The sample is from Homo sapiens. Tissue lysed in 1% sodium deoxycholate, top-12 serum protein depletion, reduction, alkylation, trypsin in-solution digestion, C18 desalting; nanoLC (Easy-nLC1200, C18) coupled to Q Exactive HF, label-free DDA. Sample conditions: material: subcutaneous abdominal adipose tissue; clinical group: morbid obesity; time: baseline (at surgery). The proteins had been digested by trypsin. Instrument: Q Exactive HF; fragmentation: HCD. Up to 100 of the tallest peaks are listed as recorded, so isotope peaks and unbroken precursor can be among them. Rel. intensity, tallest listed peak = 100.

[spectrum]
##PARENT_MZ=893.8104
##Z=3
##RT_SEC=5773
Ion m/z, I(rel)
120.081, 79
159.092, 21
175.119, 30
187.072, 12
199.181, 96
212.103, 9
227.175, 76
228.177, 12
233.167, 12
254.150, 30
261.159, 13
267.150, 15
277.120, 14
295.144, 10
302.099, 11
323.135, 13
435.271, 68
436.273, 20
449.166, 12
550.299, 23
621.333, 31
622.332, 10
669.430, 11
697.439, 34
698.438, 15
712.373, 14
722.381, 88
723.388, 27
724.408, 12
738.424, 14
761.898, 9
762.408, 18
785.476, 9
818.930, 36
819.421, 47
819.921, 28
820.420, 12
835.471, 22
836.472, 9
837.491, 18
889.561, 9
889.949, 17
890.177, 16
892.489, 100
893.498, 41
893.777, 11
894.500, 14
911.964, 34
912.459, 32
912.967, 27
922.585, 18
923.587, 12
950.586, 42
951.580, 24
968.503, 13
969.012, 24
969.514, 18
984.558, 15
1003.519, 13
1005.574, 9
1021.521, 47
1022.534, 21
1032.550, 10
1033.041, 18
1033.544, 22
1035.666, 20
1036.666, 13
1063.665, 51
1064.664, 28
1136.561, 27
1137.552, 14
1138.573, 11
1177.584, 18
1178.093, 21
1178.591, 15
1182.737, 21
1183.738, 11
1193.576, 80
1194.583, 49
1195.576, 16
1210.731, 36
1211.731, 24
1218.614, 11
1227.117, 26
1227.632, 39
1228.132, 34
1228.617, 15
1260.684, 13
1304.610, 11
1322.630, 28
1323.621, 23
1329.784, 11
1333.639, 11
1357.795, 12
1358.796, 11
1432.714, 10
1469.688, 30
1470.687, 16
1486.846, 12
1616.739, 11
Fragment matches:
175.119,y1 +R
435.271,y3 +FL
550.299,y4 +D
621.333,y5 +A
722.381,y6 +T
835.471,y7 +L
1021.521,y9 +EG
1136.561,y10 +D
1193.576,y11 +G
1322.630,y12 +E
1469.688,y13 +F
1616.739,y14 +F
1177.584,y21(2+)
1227.117,y22(2+) +V
227.175,b2 +LL
697.439,b6
950.586,b9 +PGV
1063.665,b10 +L
1210.731,b11 +F
1357.795,b12 +F
1486.846,b13 +E
1003.519,y9-H2O
1304.610,y12-H2O
1218.614,y22-NH3(2+)
199.181,a2
922.585,a9
1035.666,a10
1182.737,a11
187.072,EG internal
233.167,LF-CO internal
254.150,PGV internal
261.159,LF internal
267.150,FF-CO internal
277.120,FE internal
295.144,FF internal
302.099,EGD internal
449.166,FEGD internal
120.081,imm(F)
228.177,b2 M+1
436.273,y3 M+1
622.332,y5 M+1
698.438,b6 M+1
723.388,y6 M+1
836.472,y7 M+1
923.587,a9 M+1
1036.666,a10 M+1
1064.664,b10 M+1
1178.093,y21(2+) M+1
1178.591,y21(2+) M+2
1183.738,a11 M+1
1194.583,y11 M+1
1195.576,y11 M+2
1211.731,b11 M+1
1358.796,b12 M+1
1470.687,y13 M+1
Candidates, best first:
1. LLVTNRPGVLFFEGDEGLTADFLR (99%)
Modifications: none; Elemental formula: C123H191N31O36; Error: +1.0 ppm; Explained intensity: 62%; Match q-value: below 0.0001; Source protein: Hormone-sensitive lipase (LIPE, Q05469); Position in protein: 432-455; Neutral mass: 2678.409 Da; Stretches of unproven order: T4-R6, P7-V9, E16-G17, F22-L23